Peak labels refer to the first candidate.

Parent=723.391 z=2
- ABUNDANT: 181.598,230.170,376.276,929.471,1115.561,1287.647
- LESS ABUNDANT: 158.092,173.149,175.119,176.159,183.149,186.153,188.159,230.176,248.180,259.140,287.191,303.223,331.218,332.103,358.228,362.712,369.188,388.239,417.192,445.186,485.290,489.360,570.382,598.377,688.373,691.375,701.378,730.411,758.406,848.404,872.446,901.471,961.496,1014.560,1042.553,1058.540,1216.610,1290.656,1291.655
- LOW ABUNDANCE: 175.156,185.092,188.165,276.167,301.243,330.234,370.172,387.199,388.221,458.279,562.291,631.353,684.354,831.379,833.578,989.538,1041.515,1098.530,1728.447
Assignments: 175.119 is y1, 276.167 is y2, 631.353 is y6, 688.373 is y7, 848.404 is y8, 961.496 is y9, 1058.540 is y10, 1115.561 is y11, 331.218 is b1, 388.239 is b2, 485.290 is b3, 598.377 is b4, 758.406 is b5, 872.446 is b7, 929.471 is b8, 1042.553 is b9, 158.092 is y1-NH3, 259.140 is y2-NH3, 387.199 is y3-NH3, 831.379 is y8-NH3, 1041.515 is y10-NH3, 1098.530 is y11-NH3, 303.223 is a1, 570.382 is a4, 730.411 is a5, 901.471 is a8, 1014.560 is a9, 332.103 is int. C[Carbamidomethyl]GGG, 230.170 is tag ion
Possible peptides:
#1 [TMT6plex]-TGPIC[Carbamidomethyl]GGGIQTR (secure, 99%)
Modifications: a TMT 6/10/11-plex tag on the N-terminus and carbamidomethylation on C5; Formula: C57[13C]4H105N18[15N]O19S; Theoretical neutral mass: 1444.7659 Da; Explained intensity: 56%; Cleavages seen: 11 of 11; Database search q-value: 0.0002; Neutral mass: 1444.767 Da; Residues whose order the peaks leave open: none

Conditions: The origin of the sample is Rattus norvegicus. Enzymatic digestion was performed using trypsin. Tandem mass spectra were obtained on Orbitrap Fusion by means of HCD fragmentation.